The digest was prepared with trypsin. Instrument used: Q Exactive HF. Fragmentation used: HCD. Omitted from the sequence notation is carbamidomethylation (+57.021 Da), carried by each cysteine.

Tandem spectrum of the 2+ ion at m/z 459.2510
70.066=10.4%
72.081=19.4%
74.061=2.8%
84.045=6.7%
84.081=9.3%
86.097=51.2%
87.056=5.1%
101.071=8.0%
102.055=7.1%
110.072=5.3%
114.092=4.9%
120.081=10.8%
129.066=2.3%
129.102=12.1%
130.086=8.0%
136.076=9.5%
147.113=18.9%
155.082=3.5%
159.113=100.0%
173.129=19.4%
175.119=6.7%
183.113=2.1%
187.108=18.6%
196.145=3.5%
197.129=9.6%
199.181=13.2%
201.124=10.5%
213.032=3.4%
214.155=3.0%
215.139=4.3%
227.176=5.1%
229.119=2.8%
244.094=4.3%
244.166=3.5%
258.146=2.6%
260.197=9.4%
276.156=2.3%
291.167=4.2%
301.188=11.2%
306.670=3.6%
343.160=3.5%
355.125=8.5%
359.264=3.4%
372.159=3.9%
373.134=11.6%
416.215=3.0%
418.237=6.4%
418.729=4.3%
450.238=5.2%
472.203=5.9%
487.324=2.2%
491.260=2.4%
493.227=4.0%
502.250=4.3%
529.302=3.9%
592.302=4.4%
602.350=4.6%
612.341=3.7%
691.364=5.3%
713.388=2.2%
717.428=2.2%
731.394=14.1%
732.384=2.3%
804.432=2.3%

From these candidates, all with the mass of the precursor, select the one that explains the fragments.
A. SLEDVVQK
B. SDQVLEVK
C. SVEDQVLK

C. Matched ions (b and y): 2 for A, 1 for B and 8 for C.

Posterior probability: 0.99
Matched peaks:
  147.113 y1
  260.197 y2
  359.264 y3
  487.324 y4
  244.166 y4++
  602.350 y5
  731.394 y6
  187.108 b2
  129.102 y1-H2O
  130.086 y1-NH3
  713.388 y6-H2O
  159.113 a2
  201.124 internal VE-CO
  229.119 internal VE
  244.094 internal DQ
  343.160 internal DQV
  355.125 internal EDQ-H2O
  373.134 internal EDQ
  472.203 internal VEDQ
  72.081 immonium V
  84.045 immonium E-H2O
  84.081 immonium K-NH3
  86.097 immonium L/I
  101.071 immonium Q
  102.055 immonium E